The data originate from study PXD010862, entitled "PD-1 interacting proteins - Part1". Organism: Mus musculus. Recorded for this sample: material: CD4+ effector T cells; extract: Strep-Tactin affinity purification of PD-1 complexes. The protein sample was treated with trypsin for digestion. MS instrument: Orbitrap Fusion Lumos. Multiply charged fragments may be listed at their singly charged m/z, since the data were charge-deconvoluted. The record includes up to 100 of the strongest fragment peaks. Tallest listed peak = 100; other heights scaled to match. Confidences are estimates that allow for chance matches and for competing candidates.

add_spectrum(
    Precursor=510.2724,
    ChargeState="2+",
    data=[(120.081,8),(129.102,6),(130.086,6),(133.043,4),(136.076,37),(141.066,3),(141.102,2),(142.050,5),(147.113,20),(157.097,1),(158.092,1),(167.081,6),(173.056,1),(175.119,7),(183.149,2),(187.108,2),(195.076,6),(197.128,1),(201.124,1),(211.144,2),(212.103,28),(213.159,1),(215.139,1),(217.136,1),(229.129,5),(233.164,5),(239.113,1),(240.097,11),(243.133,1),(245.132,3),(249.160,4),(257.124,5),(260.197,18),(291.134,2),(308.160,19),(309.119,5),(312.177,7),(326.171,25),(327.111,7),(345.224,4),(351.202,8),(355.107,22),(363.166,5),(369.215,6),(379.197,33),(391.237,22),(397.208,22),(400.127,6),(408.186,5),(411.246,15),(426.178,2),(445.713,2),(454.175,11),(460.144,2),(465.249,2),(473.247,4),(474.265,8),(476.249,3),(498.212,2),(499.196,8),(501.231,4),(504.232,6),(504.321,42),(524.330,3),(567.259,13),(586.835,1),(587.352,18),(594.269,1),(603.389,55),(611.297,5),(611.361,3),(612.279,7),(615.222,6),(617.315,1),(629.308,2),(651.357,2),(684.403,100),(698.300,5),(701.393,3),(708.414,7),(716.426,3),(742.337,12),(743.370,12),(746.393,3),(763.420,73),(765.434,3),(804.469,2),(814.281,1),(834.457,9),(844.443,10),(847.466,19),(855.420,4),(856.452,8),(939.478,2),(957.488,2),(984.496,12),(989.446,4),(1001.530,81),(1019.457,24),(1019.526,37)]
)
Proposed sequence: (+57.02)-QAC(+57.02)VLMIK
Chance of being right: 40%
Other contenders: n/a
Measured neutral mass: 1018.530 Da
Fragment ions: 763.420 (y6), 603.389 (y5), 504.321 (y4), 391.237 (y3), 147.113 (y1), 260.197 (y2), 742.337 (b6-H2O), 240.097 (b2-NH3), 834.457 (y7), 499.196 (b4-NH3), 612.279 (b5-NH3), 130.086 (y1-NH3), 129.102 (y1-H2O), 400.127 (b3-NH3), 504.232 (int C(+57.02)VLM), 611.297 (b5-H2O), 257.124 (b2), 229.129 (a2), 855.420 (b7-H2O), 133.043 (C(cam) immonium), 746.393 (y6-NH3), 629.308 (b5), 498.212 (b4-H2O), 158.092 (a1), 239.113 (b2-H2O)